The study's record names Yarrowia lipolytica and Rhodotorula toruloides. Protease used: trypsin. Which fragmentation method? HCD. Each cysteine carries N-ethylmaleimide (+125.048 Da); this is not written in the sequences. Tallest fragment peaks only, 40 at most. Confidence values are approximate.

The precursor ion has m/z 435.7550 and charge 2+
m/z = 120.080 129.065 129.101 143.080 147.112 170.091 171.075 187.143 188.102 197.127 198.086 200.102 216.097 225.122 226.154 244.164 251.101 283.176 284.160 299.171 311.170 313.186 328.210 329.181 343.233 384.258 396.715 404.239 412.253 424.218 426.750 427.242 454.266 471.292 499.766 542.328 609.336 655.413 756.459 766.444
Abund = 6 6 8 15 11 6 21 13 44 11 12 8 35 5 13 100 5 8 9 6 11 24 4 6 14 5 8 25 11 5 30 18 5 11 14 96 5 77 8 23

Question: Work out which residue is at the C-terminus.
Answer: Lysine, symbol K.

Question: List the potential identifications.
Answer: NTLAQVPK
How sure: high
Not ruled out: n/a

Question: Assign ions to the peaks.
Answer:
  129.10 y1-H2O
  147.11 y1
  188.10 a2
  197.13 int VP
  198.09 b2-H2O
  200.10 int AQ
  216.10 b2
  226.15 y2-H2O
  244.16 y2
  299.17 int AQV
  311.17 b3-H2O
  313.19 int LAQ
  328.21 y6^2+
  329.18 b3
  343.23 y3
  412.25 int LAQV
  426.75 precursor-H2O^2+
  427.24 precursor-NH3^2+
  454.27 y4-NH3
  471.29 y4
  542.33 y5
  609.34 b6-H2O
  655.41 y6
  756.46 y7

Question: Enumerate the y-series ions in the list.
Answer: y1, y2, y3, y4, y5, y6 and y7.

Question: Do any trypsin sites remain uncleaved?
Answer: No, none.

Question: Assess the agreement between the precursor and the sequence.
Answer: Expected m/z 435.7558; deviation -1.9 ppm.

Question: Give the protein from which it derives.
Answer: FGENESH: predicted gene_15.96 protein (FGENESH: predicted gene_15.96, A0A0K3CMR6, Rhodotorula toruloides), residues 739 to 746.